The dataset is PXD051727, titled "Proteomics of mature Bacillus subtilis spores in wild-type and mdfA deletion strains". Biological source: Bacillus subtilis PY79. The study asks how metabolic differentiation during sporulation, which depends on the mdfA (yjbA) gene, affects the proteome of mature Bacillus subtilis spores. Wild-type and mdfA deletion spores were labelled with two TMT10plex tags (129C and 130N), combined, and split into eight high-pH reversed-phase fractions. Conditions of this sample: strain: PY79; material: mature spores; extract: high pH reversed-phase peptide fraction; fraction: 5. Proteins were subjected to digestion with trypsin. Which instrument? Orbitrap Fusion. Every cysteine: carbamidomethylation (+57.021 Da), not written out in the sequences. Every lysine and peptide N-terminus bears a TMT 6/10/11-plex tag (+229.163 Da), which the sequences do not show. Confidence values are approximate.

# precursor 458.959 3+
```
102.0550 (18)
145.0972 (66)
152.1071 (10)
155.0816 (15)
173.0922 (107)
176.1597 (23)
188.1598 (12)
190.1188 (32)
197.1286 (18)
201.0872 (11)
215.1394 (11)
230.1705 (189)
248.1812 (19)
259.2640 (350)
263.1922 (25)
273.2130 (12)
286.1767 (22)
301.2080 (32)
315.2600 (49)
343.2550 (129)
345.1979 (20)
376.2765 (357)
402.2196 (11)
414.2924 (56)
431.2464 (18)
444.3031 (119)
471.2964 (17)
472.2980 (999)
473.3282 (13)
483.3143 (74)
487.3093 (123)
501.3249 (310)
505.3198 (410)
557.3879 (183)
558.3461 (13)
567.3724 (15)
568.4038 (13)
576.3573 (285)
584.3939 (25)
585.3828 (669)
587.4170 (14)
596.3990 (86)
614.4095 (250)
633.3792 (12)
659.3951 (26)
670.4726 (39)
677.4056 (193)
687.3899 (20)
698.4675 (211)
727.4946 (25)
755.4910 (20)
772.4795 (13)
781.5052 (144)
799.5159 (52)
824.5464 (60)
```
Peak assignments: 376.2765 -> y1 +K, 505.3198 -> y2 +E, 576.3573 -> y3 +A, 677.4056 -> y4 +T, 343.2550 -> b1 +L, 472.2980 -> b2 +E, 585.3828 -> b3 +I, 698.4675 -> b4 +L, 799.5159 -> b5 +T, 487.3093 -> y2-H2O, 558.3461 -> y3-H2O, 659.3951 -> y4-H2O, 772.4795 -> y5-H2O, 567.3724 -> b3-H2O, 781.5052 -> b5-H2O, 315.2600 -> a1, 444.3031 -> a2, 557.3879 -> a3, 670.4726 -> a4, 145.0972 -> int TA-CO, 155.0816 -> int TA-H2O, 173.0922 -> int TA, 197.1286 -> int LT-H2O, 201.0872 -> int AE, 215.1394 -> int LT, 286.1767 -> int LTA, 102.0550 -> immonium E, 230.1705 -> tag ion
Putative peptide: LEILTAEK
Assignment confidence: 99%
Mods: only the fixed ones
Formula: C57[13C]8H113N11[15N]2O18
Calculated mass: 1373.8536 Da
Backbone bonds with an ion: 7 of 7
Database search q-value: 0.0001
Protein: Probable superoxide dismutase [Fe] (sodF, O35023)
Residues: 213-220
Neutral mass: 1373.855 Da